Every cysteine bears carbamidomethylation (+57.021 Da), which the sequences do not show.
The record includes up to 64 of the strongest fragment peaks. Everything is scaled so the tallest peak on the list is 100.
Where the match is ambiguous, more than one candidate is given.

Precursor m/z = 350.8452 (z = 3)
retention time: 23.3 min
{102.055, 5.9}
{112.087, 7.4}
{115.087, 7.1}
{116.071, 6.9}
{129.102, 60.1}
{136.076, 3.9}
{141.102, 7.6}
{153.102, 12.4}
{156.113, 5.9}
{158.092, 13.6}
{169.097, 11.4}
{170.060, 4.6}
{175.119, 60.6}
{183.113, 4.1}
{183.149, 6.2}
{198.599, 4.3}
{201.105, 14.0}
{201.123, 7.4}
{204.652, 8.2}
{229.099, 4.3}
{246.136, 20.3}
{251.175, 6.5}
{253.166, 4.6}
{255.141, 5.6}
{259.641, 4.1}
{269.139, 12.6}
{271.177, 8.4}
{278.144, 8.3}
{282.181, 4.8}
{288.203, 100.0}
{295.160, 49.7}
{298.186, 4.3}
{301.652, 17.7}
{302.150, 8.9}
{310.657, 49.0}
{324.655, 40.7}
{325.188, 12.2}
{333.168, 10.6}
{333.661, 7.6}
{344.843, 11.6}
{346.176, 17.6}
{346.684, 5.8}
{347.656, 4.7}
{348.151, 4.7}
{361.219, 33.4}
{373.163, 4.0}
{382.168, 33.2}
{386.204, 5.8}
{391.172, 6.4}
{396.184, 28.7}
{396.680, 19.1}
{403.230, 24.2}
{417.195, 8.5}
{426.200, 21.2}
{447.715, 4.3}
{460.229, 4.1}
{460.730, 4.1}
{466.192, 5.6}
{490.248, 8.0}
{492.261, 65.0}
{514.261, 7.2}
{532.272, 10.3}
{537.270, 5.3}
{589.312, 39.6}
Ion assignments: y1 at 175.119; y2 at 288.203; y3 at 403.230; y7(2+) at 426.200; y8(2+) at 490.248; b6(2+) at 324.655; b7(2+) at 382.168; y1-NH3 at 158.092; y2-NH3 at 271.177; y3-NH3 at 386.204; y7-H2O(2+) at 417.195; b2-NH3 at 183.113; b7-H2O(2+) at 373.163; parent-H2O(3+) at 344.843; int. PAL at 282.181; R-NH3 immonium at 112.087
Best candidate: AKPALEDLR and a calcium ion in place of two protons (+37.947 Da), position not fixed by the fragments - 0.90
From protein: Apolipoprotein A-I (APOA1, P02647)
Location: 231-239
Protein's organism: Homo sapiens
Measured neutral mass: 1049.514 Da

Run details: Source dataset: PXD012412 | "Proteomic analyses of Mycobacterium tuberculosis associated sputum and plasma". Organisms in this study: Mycobacterium tuberculosis and Homo sapiens. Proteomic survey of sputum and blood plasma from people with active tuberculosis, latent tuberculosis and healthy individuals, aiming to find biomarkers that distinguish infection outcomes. Recorded for this sample: material: blood plasma; extract: FASP tryptic digest. Digestion enzyme: trypsin. Instrument used: Q Exactive. Fragmentation used: HCD.